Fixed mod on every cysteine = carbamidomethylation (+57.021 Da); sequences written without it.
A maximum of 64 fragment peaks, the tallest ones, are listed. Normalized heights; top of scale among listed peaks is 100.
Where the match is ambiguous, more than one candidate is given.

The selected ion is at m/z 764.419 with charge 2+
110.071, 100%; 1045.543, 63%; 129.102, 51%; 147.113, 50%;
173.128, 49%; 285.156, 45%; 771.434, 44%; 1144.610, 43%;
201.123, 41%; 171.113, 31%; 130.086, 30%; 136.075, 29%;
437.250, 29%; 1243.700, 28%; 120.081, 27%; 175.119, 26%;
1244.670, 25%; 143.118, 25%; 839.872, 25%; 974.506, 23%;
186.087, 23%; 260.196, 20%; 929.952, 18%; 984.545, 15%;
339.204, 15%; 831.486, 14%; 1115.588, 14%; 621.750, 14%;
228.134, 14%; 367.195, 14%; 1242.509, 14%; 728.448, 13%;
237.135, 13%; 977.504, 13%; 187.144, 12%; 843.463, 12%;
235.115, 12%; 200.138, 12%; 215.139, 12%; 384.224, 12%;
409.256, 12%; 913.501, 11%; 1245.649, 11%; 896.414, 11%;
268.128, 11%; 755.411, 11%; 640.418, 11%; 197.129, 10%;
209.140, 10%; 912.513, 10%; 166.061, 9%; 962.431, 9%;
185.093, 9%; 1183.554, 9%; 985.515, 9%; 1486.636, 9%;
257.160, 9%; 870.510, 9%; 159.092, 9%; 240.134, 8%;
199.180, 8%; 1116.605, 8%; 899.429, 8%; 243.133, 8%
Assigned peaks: y1 +R (175.119) | y8 (843.463) | y9 +M (974.506) | y10 +A (1045.543) | y11 +V (1144.610) | b2 +QG (186.087) | b3 +V (285.156) | b4 +V (384.224) | b3-NH3 (268.128) | b4-NH3 (367.195) | a3 (257.160) | p-H2O^2 (755.411) | int(VGA) (228.134)
Putative peptide: QGVVVAMDNIVVGAR (confidence 0.99)
Mods: none
Chemical formula: C65H114N20O20S
Monoisotopic mass: 1526.8239 Da
Explained intensity: 23%
Backbone bonds with an ion: 7 of 14
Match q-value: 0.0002

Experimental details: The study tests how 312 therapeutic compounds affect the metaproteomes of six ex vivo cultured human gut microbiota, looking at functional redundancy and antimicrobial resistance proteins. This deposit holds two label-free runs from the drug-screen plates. Protein digestion was performed with trypsin. Instrument: Orbitrap Exploris 480; fragmentation: HCD.